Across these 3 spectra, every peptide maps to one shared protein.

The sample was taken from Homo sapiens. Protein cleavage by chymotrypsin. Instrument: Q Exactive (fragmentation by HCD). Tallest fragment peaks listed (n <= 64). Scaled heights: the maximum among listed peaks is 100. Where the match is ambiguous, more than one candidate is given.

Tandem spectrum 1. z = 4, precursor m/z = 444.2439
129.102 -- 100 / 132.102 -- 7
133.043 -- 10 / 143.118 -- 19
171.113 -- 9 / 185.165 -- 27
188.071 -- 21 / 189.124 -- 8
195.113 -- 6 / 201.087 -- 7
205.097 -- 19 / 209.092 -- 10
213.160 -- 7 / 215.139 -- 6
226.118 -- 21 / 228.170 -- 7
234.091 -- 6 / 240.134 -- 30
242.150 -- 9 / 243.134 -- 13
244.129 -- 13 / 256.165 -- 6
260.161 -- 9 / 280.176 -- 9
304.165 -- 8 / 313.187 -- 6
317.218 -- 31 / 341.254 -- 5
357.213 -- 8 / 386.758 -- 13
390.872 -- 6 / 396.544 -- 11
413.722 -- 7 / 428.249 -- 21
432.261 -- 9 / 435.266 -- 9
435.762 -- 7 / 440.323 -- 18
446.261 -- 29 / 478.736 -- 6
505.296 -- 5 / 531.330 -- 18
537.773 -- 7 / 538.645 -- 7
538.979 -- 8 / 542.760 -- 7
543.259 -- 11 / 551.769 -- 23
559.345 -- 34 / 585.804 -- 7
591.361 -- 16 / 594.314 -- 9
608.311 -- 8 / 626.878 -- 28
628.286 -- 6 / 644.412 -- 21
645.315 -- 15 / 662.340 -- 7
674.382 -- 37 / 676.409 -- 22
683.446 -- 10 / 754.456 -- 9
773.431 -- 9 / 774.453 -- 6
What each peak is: y1 = 132.102, y2 = 189.124, y3 = 317.218, y4 = 446.261, y5 = 559.345, y5²⁺ = 280.176, y15³⁺ = 538.645, b6 = 645.315, b10²⁺ = 551.769, b11²⁺ = 608.311, y2-H2O = 171.113, y4-H2O = 428.249, b6-NH3 = 628.286, b8-H2O²⁺ = 413.722, b9-NH3²⁺ = 478.736, b10-H2O²⁺ = 542.760, b10-NH3²⁺ = 543.259, a1 = 133.043, a2 = 234.091, y15³⁺ isotope = 538.979
Sequence: C(cam)TVRGAKAEEILEKGL
Estimated confidence: 99%
Close rivals: none in contention

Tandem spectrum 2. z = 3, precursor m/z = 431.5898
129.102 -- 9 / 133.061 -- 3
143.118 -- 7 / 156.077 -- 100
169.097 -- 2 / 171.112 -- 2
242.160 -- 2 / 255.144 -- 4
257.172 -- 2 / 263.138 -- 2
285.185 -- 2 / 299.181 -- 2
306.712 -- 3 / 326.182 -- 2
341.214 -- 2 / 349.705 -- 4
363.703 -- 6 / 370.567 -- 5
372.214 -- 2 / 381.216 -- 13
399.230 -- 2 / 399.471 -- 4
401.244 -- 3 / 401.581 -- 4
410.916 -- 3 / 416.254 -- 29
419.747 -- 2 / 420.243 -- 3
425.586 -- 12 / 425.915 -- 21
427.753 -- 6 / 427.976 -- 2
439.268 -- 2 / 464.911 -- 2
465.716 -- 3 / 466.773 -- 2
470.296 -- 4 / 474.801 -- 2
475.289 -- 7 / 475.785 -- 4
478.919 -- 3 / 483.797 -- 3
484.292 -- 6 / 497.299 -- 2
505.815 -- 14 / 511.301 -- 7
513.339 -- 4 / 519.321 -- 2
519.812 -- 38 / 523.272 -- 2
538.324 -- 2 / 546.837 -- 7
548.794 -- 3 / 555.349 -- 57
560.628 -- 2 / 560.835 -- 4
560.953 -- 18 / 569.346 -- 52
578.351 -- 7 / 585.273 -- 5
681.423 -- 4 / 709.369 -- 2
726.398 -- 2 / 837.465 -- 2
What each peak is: y1 = 156.077, y2 = 255.144, y3 = 326.182, y4 = 439.268, b2 = 171.112, b4²⁺ = 242.160, b5²⁺ = 299.181, b6 = 726.398, b6²⁺ = 363.703, b7²⁺ = 427.753, b8²⁺ = 484.292, b9²⁺ = 519.812, b10²⁺ = 569.346, b6-NH3 = 709.369, b7-NH3 = 837.465, b8-H2O²⁺ = 475.289, b8-NH3²⁺ = 475.785, b9-NH3²⁺ = 511.301, b10-NH3²⁺ = 560.835, a2 = 143.118, precursor-H2O³⁺ = 425.586, precursor-NH3³⁺ = 425.915
Sequence: GIRRNEKIAVH
Estimated confidence: 99%
Close rivals: none in contention

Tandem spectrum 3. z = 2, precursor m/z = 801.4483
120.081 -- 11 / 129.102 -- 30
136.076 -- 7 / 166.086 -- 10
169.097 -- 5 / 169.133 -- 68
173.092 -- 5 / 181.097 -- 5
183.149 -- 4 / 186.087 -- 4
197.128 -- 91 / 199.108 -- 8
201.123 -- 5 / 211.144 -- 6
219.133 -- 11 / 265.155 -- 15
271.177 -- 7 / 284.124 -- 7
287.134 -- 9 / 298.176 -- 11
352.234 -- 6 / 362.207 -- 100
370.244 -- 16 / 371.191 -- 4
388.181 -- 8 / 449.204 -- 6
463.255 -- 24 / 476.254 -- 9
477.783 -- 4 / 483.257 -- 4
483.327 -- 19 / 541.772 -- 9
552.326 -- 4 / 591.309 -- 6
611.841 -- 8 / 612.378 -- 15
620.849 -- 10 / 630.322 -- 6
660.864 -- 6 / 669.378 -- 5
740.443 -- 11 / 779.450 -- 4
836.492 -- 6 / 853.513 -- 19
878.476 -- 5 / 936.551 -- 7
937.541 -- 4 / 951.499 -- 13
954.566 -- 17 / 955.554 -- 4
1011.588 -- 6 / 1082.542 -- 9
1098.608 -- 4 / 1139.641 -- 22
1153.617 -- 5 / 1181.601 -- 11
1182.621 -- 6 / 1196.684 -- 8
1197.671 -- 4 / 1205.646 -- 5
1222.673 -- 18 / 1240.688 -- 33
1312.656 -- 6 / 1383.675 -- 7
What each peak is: y1 = 166.086, y2 = 265.155, y3 = 362.207, y4 = 463.255, y5 = 591.309, b3 = 271.177, b4 = 370.244, b5 = 483.327, b6 = 612.378, b8 = 853.513, b9 = 954.566, b9²⁺ = 477.783, b10 = 1011.588, b11 = 1139.641, b12 = 1240.688, b12²⁺ = 620.849, b13²⁺ = 669.378, y6-H2O = 630.322, b4-H2O = 352.234, b8-NH3 = 836.492, b9-H2O = 936.551, b9-NH3 = 937.541, b12-H2O = 1222.673, b12-H2O²⁺ = 611.841, b13-NH3²⁺ = 660.864, int PV-CO = 169.133, int TP-H2O = 181.097, int GQ = 186.087, int PV = 197.128, int TP = 199.108, int TGQ = 287.134, int TPV = 298.176, int LEQ = 371.191, int TGQT = 388.181, imm(F) = 120.081
Sequence: AAKVLEQLTGQTPVF
Estimated confidence: 99%
Close rivals: none in contention

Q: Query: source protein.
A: Large ribosomal subunit protein uL5 (RPL11, P62913).

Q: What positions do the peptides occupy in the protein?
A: AAKVLEQLTGQTPVF (36-50), GIRRNEKIAVH (61-71), CTVRGAKAEEILEKGL (72-87).

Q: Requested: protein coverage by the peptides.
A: The protein has 178 residues and they cover 42 of them (24%).